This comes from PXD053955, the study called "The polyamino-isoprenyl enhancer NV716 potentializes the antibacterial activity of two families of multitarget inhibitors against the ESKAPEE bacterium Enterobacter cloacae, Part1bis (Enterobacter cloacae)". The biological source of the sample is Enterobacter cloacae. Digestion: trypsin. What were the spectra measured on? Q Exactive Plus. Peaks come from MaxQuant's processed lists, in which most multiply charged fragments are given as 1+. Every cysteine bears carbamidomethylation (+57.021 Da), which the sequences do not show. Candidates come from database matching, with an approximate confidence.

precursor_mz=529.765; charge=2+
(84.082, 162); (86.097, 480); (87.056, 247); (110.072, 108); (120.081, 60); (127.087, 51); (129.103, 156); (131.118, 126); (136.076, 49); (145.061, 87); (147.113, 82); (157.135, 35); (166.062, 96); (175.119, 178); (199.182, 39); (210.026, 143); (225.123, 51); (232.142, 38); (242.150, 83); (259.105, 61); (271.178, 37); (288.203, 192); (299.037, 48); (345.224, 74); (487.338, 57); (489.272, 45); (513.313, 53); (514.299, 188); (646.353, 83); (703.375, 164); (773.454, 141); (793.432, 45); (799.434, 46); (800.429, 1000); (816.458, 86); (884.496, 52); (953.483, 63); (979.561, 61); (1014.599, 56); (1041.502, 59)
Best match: SGNPGDSVLGR (99%)
Modifications: none
Molecular formula: C42H71N15O17
Theoretical neutral mass: 1057.5152 Da
Explained intensity: 56%
Bonds covered: 7 of 10
Precursor neutral mass: 1057.515 Da
Labelled peaks:
(84.082, 162) = none; (86.097, 480) = immonium L/I; (87.056, 247) = immonium N; (110.072, 108) = none; (120.081, 60) = none; (127.087, 51) = none; (129.103, 156) = none; (131.118, 126) = none; (136.076, 49) = none; (145.061, 87) = b2; (147.113, 82) = none; (157.135, 35) = none; (166.062, 96) = none; (175.119, 178) = y1; (199.182, 39) = none; (210.026, 143) = none; (225.123, 51) = none; (232.142, 38) = y2; (242.150, 83) = none; (259.105, 61) = b3; (271.178, 37) = none; (288.203, 192) = none; (299.037, 48) = none; (345.224, 74) = y3; (487.338, 57) = none; (489.272, 45) = none; (513.313, 53) = y5-H2O; (514.299, 188) = y5-NH3; (646.353, 83) = y6; (703.375, 164) = y7; (773.454, 141) = none; (793.432, 45) = none; (799.434, 46) = none; (800.429, 1000) = y8; (816.458, 86) = none; (884.496, 52) = none; (953.483, 63) = y10-H2O; (979.561, 61) = none; (1014.599, 56) = none; (1041.502, 59) = none